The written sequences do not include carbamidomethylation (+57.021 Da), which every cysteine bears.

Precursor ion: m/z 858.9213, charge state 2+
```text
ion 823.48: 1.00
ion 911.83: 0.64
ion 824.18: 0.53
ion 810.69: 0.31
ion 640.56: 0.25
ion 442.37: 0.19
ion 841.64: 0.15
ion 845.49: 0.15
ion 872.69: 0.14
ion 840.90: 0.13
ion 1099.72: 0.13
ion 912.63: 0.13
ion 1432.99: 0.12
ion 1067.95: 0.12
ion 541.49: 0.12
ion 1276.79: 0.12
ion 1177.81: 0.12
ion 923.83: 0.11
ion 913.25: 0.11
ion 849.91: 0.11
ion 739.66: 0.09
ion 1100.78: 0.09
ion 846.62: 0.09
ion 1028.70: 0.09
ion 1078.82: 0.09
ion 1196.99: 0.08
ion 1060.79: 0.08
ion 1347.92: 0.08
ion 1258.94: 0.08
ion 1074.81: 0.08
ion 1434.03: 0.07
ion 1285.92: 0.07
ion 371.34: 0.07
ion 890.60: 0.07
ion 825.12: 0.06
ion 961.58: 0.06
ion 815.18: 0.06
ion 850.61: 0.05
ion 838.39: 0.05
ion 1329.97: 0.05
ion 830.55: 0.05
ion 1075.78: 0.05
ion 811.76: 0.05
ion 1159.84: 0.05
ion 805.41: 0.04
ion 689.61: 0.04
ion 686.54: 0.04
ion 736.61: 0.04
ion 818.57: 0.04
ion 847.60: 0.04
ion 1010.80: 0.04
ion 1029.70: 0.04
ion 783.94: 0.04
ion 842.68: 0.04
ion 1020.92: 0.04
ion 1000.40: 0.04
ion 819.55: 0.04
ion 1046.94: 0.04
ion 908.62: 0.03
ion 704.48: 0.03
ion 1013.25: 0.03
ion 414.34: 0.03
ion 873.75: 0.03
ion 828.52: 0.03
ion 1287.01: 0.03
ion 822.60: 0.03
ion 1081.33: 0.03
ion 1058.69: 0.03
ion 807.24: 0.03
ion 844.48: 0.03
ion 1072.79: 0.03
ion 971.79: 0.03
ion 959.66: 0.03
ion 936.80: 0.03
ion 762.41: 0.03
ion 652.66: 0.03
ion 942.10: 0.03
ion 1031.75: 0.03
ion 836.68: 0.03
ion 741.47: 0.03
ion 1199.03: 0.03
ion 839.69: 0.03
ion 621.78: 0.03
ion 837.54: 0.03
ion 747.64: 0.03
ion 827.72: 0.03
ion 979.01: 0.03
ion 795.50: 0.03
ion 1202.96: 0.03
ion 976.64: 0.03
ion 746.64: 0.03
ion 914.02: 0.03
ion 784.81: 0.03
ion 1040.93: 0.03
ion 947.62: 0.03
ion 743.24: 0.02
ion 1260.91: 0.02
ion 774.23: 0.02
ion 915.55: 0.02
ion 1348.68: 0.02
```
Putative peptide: HFFSVAGVGETQFYK
Chance of being right: 0.99
Chemical formula: C82H113N19O22
Monoisotopic mass: 1715.8308 Da
Precursor error: -1.6 ppm
Explained intensity: 19%
Bonds covered: 8 of 14
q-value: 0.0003
Measured neutral mass: 1715.828 Da
Order not shown by the fragments: H1-F2, S4-V5, G9-E10, T11-Q12, F13-K15
Fragment annotation: 414.34 [b3-H2O] | 541.49 [y10-H2O 2+] | 686.54 [y5] | 689.61 [b6] | 746.64 [b7] | 845.49 [b8] | 846.62 [b8 isotope] | 849.91 [parent-H2O 2+] | 872.69 [y7] | 873.75 [y7 isotope] | 971.79 [y8] | 1028.70 [y9] | 1029.70 [y9 isotope] | 1031.75 [b10] | 1099.72 [y10] | 1100.78 [y10 isotope] | 1260.91 [b12] | 1285.92 [y12] | 1287.01 [y12 isotope] | 1432.99 [y13] | 1434.03 [y13 isotope]

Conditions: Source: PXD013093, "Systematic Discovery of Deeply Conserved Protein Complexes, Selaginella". The specimen is from Selaginella moellendorffii. Sample details: run type: fraction series; material: green tissue; extract: native protein extract, size exclusion chromatography; fraction: SEC fraction 30. Proteins were digested with trypsin. Instrument | Orbitrap Fusion Lumos. Fragment tolerance: 0.5 m/z.